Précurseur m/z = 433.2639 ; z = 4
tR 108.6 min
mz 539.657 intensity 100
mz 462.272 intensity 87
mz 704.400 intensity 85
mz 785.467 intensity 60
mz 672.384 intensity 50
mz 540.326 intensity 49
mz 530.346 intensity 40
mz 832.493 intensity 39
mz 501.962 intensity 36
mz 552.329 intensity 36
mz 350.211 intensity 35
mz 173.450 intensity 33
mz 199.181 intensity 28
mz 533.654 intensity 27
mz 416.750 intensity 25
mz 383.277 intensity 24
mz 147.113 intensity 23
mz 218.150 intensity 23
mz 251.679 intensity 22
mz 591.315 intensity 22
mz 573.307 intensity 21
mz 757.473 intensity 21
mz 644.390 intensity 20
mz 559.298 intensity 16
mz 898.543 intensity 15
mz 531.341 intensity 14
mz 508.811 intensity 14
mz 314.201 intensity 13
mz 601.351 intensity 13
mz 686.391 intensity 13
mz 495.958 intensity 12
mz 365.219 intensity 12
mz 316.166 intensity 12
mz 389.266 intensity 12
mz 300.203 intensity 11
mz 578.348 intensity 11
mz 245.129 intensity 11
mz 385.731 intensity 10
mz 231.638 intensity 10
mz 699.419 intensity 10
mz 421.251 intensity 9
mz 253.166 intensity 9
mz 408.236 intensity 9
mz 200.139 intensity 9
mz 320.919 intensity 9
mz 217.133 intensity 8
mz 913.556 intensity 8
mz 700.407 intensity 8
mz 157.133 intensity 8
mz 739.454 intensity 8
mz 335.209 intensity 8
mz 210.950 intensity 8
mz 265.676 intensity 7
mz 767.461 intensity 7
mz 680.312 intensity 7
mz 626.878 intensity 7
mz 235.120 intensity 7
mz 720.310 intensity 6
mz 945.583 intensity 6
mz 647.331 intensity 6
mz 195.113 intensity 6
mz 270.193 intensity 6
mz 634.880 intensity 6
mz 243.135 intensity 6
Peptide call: LLRFPSAIKIEPFAK (99%)
Mods: none; Elemental formula: C84H136N20O19; Backbone bonds with an ion: 14 of 14; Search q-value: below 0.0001; Order not fixed by the main ion series: none
Ions assigned: 147.113 [y(1)+] | 218.150 [y(2)+] | 365.219 [y(3)+] | 462.272 [y(4)+] | 231.638 [y(4)++] | 591.315 [y(5)+] | 704.400 [y(6)+] | 832.493 [y(7)+] | 416.750 [y(7)++] | 945.583 [y(8)+] | 508.811 [y(9)++] | 552.329 [y(10)++] | 501.962 [y(13)+++] | 539.657 [y(14)+++] | 383.277 [b(3)+] | 530.346 [b(4)+] | 265.676 [b(4)++] | 314.201 [b(5)++] | 785.467 [b(7)+] | 200.139 [y(2)-H2O+] | 573.307 [y(5)-H2O+] | 686.391 [y(6)-H2O+] | 408.236 [y(7)-NH3++] | 767.461 [b(7)-H2O+] | 199.181 [a(2)+] | 757.473 [a(7)+] | 217.133 [int(FP-CO)] | 243.135 [int(IE)] | 245.129 [int(FP)] | 270.193 [int(LR)] | 316.166 [int(PFA)]

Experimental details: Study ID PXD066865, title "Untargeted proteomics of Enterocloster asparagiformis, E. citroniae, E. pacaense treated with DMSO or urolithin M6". Cleavage enzyme: trypsin. Instrument: Orbitrap Fusion.